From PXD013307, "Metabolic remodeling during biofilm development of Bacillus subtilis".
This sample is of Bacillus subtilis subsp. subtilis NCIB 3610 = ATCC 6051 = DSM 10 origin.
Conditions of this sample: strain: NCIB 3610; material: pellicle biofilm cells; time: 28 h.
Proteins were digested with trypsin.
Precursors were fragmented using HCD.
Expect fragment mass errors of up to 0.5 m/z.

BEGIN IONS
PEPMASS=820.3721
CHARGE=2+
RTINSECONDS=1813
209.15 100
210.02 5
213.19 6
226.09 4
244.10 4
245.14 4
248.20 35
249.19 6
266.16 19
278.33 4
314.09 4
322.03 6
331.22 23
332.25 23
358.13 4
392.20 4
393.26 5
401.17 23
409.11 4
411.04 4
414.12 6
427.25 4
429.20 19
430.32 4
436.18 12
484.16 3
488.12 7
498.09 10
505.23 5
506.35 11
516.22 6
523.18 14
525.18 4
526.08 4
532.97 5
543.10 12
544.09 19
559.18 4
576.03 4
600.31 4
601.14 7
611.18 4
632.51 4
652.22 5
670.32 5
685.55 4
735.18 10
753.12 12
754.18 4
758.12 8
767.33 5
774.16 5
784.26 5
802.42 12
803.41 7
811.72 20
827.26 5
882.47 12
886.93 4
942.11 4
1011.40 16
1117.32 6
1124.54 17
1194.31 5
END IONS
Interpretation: HAGYSIEETENSFR [near certain, 99%]
Error: +1.4 ppm; Protein: Catechol-2,3-dioxygenase (catE, P54721); Residues: 258-271; Protein's organism: Bacillus subtilis; Measured neutral mass: 1638.730 Da
Ions assigned: 209.15 b2; 248.20 b3-H2O; 266.16 b3; 392.20 y3-NH3; 401.17 a4; 409.11 y3; 429.20 b4; 430.32 b4+i; 498.09 b5-H2O; 505.23 y4-H2O; 506.35 y8²⁺; 516.22 b5; 523.18 y4; 652.22 y5; 882.47 y7; 1011.40 y8; 1124.54 y9